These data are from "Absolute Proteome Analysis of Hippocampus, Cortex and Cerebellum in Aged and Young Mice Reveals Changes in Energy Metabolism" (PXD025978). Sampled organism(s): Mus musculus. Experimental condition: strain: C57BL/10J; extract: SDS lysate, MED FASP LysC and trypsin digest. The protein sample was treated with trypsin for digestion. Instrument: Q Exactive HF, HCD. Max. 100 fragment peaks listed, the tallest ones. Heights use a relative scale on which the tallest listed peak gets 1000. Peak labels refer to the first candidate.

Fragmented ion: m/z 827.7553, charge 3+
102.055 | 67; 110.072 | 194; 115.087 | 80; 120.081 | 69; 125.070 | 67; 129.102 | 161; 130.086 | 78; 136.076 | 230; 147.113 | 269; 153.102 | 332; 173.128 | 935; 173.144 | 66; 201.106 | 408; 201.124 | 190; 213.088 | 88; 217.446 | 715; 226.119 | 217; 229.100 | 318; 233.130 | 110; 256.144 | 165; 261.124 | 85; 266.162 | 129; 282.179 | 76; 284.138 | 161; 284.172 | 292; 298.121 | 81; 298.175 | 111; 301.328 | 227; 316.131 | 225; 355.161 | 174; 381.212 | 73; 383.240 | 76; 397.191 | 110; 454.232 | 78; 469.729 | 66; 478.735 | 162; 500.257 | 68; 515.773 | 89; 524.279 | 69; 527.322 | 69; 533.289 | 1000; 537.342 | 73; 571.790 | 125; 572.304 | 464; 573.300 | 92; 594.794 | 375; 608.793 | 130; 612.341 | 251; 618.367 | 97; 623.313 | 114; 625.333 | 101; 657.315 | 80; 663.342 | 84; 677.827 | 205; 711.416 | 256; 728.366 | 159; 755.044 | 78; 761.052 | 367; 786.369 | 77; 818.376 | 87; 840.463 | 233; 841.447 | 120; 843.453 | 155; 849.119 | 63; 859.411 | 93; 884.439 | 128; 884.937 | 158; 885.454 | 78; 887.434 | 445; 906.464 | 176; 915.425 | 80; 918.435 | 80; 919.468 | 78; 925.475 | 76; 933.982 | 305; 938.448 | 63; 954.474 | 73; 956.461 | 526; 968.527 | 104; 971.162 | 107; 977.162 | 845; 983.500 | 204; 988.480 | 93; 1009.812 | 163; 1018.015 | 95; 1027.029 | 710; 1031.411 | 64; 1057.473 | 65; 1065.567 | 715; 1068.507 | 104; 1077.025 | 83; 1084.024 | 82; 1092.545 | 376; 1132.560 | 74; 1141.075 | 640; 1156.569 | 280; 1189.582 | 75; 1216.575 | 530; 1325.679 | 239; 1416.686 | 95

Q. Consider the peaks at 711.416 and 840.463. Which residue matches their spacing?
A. The two peaks differ by 129.047; this matches glutamate (E), residue mass 129.043.

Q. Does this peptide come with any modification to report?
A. No, none to report.

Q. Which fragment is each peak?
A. 147.113 = y1, 284.172 = y2, 383.240 = y3, 612.341 = y6, 711.416 = y7, 840.463 = y8, 968.527 = y9, 1065.567 = y10, 533.289 = y10++, 1325.679 = y12, 663.342 = y12++, 884.439 = y16++, 933.982 = y17++, 983.500 = y18++, 1027.029 = y19++, 1092.545 = y20++, 1141.075 = y21++, 761.052 = y21+++, 201.124 = b2, 298.175 = b3, 1156.569 = b11, 1416.686 = b13, 129.102 = y1-H2O, 130.086 = y1-NH3, 266.162 = y2-H2O, 524.279 = y10-H2O++, 925.475 = y17-NH3++, 1018.015 = y19-H2O++, 1084.024 = y20-NH3++, 1132.560 = y21-NH3++, 173.128 = a2, 201.106 = int(PM-CO), 213.088 = int(DP), 226.119 = int(PQ), 229.100 = int(PM), 233.130 = int(PY-CO), 261.124 = int(PY), 298.121 = int(PMS-H2O), 316.131 = int(PMS), 355.161 = int(PQE), 454.232 = int(PQEV), 102.055 = Imm-E, 110.072 = Imm-H, 136.076 = Imm-Y, 884.937 = y16++ 13C

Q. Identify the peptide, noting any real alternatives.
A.
1) SLPMSVVNRGDPYPQEVGATVHK: 0.99